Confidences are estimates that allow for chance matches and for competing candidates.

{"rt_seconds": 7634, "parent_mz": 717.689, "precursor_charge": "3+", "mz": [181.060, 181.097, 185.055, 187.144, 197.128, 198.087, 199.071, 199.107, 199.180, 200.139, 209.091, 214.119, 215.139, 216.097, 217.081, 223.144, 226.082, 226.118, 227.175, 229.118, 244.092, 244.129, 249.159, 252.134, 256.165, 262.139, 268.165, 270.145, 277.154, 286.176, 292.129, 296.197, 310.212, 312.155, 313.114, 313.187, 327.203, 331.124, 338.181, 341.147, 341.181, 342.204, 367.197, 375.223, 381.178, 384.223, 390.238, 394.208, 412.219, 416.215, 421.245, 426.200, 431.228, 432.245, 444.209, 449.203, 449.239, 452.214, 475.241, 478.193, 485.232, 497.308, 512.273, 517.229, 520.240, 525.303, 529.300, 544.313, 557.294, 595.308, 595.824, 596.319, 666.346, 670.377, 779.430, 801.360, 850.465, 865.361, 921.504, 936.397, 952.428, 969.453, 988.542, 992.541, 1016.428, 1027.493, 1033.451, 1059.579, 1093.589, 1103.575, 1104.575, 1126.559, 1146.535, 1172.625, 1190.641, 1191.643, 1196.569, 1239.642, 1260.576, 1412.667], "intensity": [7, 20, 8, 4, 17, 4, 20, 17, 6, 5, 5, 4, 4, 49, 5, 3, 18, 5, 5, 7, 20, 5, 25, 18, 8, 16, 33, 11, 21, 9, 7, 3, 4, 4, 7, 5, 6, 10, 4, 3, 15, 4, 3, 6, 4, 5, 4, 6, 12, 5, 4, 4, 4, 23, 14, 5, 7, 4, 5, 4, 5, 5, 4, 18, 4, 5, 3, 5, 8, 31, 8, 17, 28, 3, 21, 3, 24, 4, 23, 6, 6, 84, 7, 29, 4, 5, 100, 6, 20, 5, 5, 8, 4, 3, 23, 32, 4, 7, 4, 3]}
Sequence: ATLYLLDTNIPANEM(ox)HYR, 99%
Explained intensity: 26%
Backbone bonds with an ion: 9 of 17
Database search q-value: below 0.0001
Source protein: Glycogen phosphorylase family protein (CT1596, Q8KC30)
Position in protein: 204-221
Observed mass: 2150.045 Da
Fragment matches: 268.165 b3-H2O | 286.176 b3 | 338.181 y2 | 421.245 a4 | 431.228 b4-H2O | 449.239 b4 | 475.241 y3 | 485.232 y8-CH4SO²⁺ | 517.229 y8²⁺ | 544.313 b5-H2O | 801.360 y6-CH4SO | 865.361 y6 | 936.397 y7 | 969.453 y8-CH4SO | 1016.428 y8-NH3 | 1033.451 y8 | 1146.535 y9 | 1260.576 y10

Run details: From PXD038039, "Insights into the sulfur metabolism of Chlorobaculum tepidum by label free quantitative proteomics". The sample was obtained from Chlorobaculum tepidum TLS. Experimental condition: material: whole cell lysate; time: 40 hours post incubation. Enzyme: trypsin. Fragmented using HCD.